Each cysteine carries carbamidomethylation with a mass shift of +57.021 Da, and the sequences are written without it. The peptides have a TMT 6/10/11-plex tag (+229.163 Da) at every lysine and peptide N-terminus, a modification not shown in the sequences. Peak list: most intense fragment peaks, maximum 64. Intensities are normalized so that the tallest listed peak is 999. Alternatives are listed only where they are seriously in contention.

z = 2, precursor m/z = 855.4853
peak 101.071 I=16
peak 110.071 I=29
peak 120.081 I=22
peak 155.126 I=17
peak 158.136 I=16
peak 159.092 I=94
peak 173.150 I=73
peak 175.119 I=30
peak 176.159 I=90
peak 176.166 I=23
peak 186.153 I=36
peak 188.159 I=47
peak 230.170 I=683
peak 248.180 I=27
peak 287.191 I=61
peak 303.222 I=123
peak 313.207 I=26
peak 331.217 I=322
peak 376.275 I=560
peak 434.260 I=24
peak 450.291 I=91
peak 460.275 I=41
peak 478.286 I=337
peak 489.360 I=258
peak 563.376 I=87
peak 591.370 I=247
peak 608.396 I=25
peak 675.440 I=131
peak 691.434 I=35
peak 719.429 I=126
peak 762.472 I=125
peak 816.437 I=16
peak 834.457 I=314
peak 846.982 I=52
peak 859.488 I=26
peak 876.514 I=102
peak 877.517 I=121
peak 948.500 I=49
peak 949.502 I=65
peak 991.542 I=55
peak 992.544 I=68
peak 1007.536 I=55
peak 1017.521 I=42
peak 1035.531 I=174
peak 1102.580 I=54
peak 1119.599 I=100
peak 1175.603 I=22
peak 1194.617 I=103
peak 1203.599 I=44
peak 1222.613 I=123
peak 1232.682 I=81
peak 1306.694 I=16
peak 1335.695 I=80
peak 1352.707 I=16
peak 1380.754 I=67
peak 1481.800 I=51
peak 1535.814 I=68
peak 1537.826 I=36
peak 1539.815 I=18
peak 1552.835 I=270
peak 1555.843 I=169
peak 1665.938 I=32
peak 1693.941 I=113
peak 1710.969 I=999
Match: TFLQDNSWIK - secure
Share of listed intensity explained: 60%
Protein: Sciellin (SCEL, O95171)
Protein positions: 38-47
Organism: Homo sapiens
Precursor neutral mass: 1708.956 Da
Residues whose order the peaks leave open: none
Peak annotations:
101.071,imm. Q
120.081,imm. F
159.092,imm. W
230.170,whole tag
303.222,a1
331.217,b1
376.275,y1
450.291,a2
460.275,b2-H2O
478.286,b2
489.360,y2
563.376,a3
591.370,b3
675.440,y3
691.434,a4
719.429,b4
762.472,y4
834.457,b5
859.488,y5-NH3
876.514,y5
948.500,b6
991.542,y6
992.544,y6 iso1
1007.536,a7
1017.521,b7-H2O
1035.531,b7
1102.580,y7-NH3
1119.599,y7
1203.599,b8-H2O
1232.682,y8

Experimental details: Organism of origin: Homo sapiens. Sample conditions: material: esophageal biopsy; multiplexed: Barrett's esophagus, paired adjacent normal and non-Barrett's control biopsies. Digestion was done with trypsin. Note that the instrument was Q Exactive HF-X. Note that fragments of known charge are reported as if singly charged.